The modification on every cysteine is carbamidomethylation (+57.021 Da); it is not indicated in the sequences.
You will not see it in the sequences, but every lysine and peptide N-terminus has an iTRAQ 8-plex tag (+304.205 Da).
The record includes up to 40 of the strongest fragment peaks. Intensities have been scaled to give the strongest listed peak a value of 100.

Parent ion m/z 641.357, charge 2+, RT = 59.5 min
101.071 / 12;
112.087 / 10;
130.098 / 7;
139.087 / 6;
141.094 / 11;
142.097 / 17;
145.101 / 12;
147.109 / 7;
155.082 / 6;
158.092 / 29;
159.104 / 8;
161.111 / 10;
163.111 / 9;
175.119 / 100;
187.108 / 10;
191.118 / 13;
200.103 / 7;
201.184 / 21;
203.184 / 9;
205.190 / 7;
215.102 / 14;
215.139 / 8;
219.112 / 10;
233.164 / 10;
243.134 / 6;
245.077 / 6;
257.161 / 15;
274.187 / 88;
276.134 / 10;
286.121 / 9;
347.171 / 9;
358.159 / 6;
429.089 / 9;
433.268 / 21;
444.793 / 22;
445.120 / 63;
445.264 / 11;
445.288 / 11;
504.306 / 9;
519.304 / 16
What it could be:
#1 QAFLEDVR, probability 0.99
Molecular formula: C50[13C]7H92N15[15N]O17 | Monoisotopic mass: 1280.7032 Da | Matched intensity: 44% | Cleavages seen: 4 of 7
Fragment assignments:
101.071 / 12 imm(Q);
112.087 / 10 imm(R-17);
130.098 / 7 ?;
139.087 / 6 ?;
141.094 / 11 ?;
142.097 / 17 ?;
145.101 / 12 ?;
147.109 / 7 ?;
155.082 / 6 ?;
158.092 / 29 y1-17;
159.104 / 8 ?;
161.111 / 10 ?;
163.111 / 9 ?;
175.119 / 100 y1;
187.108 / 10 ?;
191.118 / 13 ?;
200.103 / 7 ?;
201.184 / 21 ?;
203.184 / 9 ?;
205.190 / 7 ?;
215.102 / 14 ?;
215.139 / 8 ?;
219.112 / 10 ?;
233.164 / 10 ?;
243.134 / 6 ?;
245.077 / 6 ?;
257.161 / 15 y2-17;
274.187 / 88 y2;
276.134 / 10 ?;
286.121 / 9 ?;
347.171 / 9 ?;
358.159 / 6 internal-LED;
429.089 / 9 ?;
433.268 / 21 b1;
444.793 / 22 ?;
445.120 / 63 ?;
445.264 / 11 ?;
445.288 / 11 ?;
504.306 / 9 b2;
519.304 / 16 ?

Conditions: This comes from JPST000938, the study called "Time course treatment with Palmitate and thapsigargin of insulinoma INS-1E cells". Biological source: Rattus rattus. Sample conditions: material: INS-1E insulinoma cells; strain: INS-1E. Digestion was done with trypsin. Peptides were fragmented with HCD and the spectra were recorded on LTQ Orbitrap Velos.